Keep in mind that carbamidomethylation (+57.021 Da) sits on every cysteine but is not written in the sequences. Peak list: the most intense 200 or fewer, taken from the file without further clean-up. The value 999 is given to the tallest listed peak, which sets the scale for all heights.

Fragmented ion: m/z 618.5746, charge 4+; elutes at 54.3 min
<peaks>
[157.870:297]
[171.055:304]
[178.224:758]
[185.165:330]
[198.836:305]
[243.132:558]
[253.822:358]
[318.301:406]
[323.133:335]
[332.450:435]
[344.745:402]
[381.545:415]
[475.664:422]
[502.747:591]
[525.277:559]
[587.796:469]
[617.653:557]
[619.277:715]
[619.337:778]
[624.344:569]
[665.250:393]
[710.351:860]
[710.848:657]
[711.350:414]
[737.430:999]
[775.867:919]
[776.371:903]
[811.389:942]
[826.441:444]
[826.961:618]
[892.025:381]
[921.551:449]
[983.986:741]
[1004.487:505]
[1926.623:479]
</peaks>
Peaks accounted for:
ion	m/z
y9++	502.747
b5	525.277
y11++	587.796
b6	624.344
y14++	710.351
y14++ isotope	710.848
y14++ 2nd isotope	711.350
b7	737.430
y15++	775.867
y15++ isotope	776.371
y16++	811.389
b9	921.551
y9	1004.487
Match: VRPGDVIIAMASSGLHSNGYSLAR
Assignment confidence: strong
Mass error: -2.3 ppm; Intensity explained: 46%; Bond coverage: 8 of 23; Organism: Mycolicibacterium smegmatis

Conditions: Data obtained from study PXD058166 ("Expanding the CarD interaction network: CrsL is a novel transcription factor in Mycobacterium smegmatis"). Organism(s): Mycolicibacterium smegmatis. Conditions of this sample: material: cells; genotype: CarD-FLAG; treatment: anhydrotetracycline induction; dose: 1 ng/mL anhydrotetracycline; time: stationary phase (24 h); medium: Middlebrook 7H9 with 0.2% glycerol and 0.05% Tween 80; extract: anti-FLAG immunoprecipitation eluate. The proteins underwent trypsin digestion. Acquired on Orbitrap Fusion Lumos with HCD.